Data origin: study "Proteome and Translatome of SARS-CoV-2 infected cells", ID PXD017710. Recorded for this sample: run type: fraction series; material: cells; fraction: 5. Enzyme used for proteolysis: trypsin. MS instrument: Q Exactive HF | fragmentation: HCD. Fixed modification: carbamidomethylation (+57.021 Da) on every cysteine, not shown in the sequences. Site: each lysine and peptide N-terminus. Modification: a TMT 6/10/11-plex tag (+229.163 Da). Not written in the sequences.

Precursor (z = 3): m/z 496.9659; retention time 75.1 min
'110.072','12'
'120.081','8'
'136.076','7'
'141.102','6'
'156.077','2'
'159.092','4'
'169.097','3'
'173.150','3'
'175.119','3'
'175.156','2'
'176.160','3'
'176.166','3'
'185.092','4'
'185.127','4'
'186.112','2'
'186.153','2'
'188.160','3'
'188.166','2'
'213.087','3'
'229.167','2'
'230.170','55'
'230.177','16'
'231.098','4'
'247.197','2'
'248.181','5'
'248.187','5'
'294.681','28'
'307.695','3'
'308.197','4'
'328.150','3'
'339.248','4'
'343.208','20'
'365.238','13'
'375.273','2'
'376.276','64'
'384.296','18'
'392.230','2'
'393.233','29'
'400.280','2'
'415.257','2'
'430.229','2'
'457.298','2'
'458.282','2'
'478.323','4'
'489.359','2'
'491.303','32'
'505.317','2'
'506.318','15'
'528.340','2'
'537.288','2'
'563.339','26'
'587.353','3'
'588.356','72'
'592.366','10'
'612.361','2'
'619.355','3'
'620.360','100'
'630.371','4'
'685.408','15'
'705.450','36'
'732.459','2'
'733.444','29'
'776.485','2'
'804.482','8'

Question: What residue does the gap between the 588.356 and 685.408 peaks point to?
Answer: Difference 97.052, in line with proline (P) (residue mass 97.053).

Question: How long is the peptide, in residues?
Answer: 10 amino acid residues.

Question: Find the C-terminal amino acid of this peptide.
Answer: Lysine (K).

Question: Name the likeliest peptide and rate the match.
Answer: YLGGIAPPDK - confident, 99%

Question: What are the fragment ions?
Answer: {"136.08": "immonium Y", "141.10": "AP-CO internal", "169.10": "AP internal", "185.09": "PD-CO internal", "185.13": "IA internal", "213.09": "PD internal", "230.17": "cleaved tag", "294.68": "y3++", "343.21": "y4++", "365.24": "a1", "376.28": "y1", "393.23": "b1", "478.32": "a2", "491.30": "y2", "506.32": "b2", "563.34": "b3", "588.36": "y3", "592.37": "a4", "620.36": "b4", "685.41": "y4", "705.45": "a5", "733.44": "b5", "776.49": "a6", "804.48": "b6"}

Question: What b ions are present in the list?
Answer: b1, b2, b3, b4, b5 and b6.